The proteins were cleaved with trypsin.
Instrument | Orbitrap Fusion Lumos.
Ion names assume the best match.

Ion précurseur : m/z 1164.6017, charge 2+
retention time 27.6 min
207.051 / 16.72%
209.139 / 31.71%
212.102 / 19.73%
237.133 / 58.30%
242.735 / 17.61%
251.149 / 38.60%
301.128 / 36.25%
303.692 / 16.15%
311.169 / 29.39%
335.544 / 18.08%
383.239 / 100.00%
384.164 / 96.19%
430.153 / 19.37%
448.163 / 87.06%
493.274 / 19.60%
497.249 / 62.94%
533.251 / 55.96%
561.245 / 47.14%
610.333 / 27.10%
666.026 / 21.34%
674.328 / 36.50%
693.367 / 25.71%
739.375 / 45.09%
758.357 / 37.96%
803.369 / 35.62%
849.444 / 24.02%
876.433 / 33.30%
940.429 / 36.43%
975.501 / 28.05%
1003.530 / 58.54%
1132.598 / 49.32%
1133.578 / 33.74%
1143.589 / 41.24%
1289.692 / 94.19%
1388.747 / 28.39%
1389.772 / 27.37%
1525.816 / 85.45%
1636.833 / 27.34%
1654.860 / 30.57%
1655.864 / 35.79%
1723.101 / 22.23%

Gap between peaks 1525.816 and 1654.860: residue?
gap=129.044; residue=glutamate (E); residue mass=129.043

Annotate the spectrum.
383.239 (y3) | 693.367 (y5) | 1003.530 (y8) | 1289.692 (y11) | 1388.747 (y12) | 1525.816 (y13) | 1654.860 (y14) | 448.163 (b3) | 561.245 (b4) | 674.328 (b5) | 803.369 (b6) | 940.429 (b7) | 384.164 (b3-CH4SO) | 430.153 (b3-H2O) | 497.249 (b4-CH4SO) | 610.333 (b5-CH4SO) | 739.375 (b6-CH4SO) | 876.433 (b7-CH4SO) | 975.501 (b8-CH4SO) | 533.251 (a4) | 1132.598 (parent-CH4SO^2+) | 209.139 (internal HV-CO) | 212.102 (internal PN) | 237.133 (internal HV) | 251.149 (internal HL) | 301.128 (internal YH) | 311.169 (internal PNV) | 493.274 (internal HLLE) | 758.357 (internal PNVFYH) | 1655.864 (y14 13C)

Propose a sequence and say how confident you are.
M[Oxidation]YHLLEHVGTKPNVFYHVK, 0.85; MYH[Oxidation]LLEHVGTKPNVFYHVK, 0.05

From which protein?
4Fe-4S ferredoxin, iron-sulfur binding domain protein (Fjoh_1635, A5FJF2), residues 997 to 1015.